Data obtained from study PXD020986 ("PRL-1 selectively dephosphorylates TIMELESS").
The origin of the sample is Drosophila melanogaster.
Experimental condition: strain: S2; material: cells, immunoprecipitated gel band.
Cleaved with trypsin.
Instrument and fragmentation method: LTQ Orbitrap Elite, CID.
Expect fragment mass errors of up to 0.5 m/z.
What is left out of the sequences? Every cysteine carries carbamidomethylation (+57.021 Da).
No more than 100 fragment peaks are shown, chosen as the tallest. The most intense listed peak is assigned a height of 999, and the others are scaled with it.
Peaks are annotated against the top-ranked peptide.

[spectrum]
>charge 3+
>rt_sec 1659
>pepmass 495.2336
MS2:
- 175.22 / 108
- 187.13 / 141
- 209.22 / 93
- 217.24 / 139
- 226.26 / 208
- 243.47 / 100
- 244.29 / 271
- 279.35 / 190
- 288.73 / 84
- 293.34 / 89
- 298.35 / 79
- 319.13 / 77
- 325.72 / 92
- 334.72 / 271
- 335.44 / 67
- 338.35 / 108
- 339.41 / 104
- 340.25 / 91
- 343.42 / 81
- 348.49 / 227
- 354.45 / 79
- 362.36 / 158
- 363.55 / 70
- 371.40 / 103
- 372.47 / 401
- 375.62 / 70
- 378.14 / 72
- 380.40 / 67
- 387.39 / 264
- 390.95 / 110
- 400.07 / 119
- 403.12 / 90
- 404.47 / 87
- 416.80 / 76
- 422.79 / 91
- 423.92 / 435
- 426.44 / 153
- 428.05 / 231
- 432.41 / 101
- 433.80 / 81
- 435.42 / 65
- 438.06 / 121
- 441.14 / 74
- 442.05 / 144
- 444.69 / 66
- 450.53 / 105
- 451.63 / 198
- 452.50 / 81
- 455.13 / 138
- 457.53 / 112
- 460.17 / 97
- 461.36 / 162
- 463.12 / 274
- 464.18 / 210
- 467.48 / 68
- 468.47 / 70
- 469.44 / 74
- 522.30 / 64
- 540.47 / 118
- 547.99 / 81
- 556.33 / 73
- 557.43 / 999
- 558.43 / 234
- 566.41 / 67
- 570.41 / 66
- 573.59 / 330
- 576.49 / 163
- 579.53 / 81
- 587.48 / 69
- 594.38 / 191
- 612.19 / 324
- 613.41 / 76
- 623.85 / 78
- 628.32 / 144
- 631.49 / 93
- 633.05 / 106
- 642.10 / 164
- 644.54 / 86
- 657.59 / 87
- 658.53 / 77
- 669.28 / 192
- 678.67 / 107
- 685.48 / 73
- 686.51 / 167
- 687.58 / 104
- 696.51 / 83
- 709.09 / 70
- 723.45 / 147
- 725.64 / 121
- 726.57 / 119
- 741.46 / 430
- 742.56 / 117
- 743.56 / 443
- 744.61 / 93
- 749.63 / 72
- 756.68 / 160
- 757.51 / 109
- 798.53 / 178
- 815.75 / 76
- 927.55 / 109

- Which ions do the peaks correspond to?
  {"244.29": "y2+ +PK", "557.43": "y5+ +ANK", "686.51": "y6+ +E", "743.56": "y7+ +G", "573.59": "y10++ +SWE", "642.10": "y11++ +H", "685.48": "y12++ +S", "741.46": "b7+", "371.40": "b7++", "798.53": "b8+ +G", "400.07": "b8++", "927.55": "b9+ +E", "226.26": "y2-H2O+", "354.45": "y3-H2O+", "468.47": "y4-H2O+", "469.44": "y4-NH3+", "540.47": "y5-NH3+", "594.38": "b6-H2O+", "723.45": "b7-H2O+", "372.47": "y3+ or y7++", "612.19": "b12-H2O++ or b6+", "558.43": "y5+ isotope", "742.56": "b7+ isotope", "744.61": "y7+ isotope"}

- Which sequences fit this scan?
  GGSHSWEGEANKPK
How sure: 99%

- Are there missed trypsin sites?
  Missed cleavages: none.

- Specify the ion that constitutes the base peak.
  The peak at m/z 557.43 is the ion y5+, which here means the last 5 residues (ANKPK), charge 1+.

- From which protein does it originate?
  Period circadian protein (per, P07663), residues 824 to 837 (other genes whose proteins hold it: 1).